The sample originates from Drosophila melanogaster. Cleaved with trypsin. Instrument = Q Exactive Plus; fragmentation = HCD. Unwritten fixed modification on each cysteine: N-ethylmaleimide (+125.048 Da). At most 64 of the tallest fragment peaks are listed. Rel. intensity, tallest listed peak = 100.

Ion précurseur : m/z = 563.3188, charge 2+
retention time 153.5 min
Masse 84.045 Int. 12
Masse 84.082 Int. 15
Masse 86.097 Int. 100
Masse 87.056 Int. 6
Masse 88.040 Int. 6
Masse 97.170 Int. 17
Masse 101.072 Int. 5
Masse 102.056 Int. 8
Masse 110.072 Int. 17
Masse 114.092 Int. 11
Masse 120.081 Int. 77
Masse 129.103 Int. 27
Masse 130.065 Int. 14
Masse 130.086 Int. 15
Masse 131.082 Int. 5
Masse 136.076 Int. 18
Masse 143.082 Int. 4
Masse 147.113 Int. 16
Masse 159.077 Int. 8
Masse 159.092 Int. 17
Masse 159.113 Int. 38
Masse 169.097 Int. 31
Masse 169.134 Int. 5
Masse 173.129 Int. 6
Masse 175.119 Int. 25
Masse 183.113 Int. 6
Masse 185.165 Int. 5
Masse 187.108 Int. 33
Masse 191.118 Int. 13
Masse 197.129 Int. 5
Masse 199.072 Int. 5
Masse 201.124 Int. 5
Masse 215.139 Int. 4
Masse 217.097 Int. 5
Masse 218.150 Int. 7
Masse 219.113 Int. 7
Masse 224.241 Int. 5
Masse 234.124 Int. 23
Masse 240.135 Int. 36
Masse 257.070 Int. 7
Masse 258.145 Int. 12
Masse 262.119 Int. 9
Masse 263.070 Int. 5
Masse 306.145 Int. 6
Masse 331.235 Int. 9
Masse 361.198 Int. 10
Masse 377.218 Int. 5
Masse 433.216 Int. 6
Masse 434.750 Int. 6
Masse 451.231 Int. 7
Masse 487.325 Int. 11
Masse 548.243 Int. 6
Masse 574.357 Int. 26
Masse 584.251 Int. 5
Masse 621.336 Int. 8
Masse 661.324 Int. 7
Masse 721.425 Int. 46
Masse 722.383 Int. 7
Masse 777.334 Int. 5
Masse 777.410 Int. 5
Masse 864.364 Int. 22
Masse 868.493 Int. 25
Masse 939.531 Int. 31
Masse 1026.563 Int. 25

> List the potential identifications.
VSAFFSGVLAK
Confidence in the match: almost certain, 99%

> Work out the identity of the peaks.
{"y1": 147.113, "y2": 218.150, "y3": 331.235, "y5": 487.325, "y6": 574.357, "y7": 721.425, "y8": 868.493, "y8++": 434.750, "y9": 939.531, "y10": 1026.563, "b2": 187.108, "b3": 258.145, "y1-H2O": 129.103, "y1-NH3": 130.086, "y2-NH3": 201.124, "b2-H2O": 169.097, "b3-H2O": 240.135, "a2": 159.113, "SA-CO internal": 131.082, "SA internal": 159.077, "AF-CO internal": 191.118, "AF internal": 219.113, "SAF internal": 306.145, "immonium K-NH3": 84.082, "immonium L/I": 86.097, "immonium F": 120.081}

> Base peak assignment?
That peak, m/z 86.097, is immonium L/I: the immonium ion of leucine or isoleucine.

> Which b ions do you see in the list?
b2 and b3.

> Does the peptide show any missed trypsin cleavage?
There are none.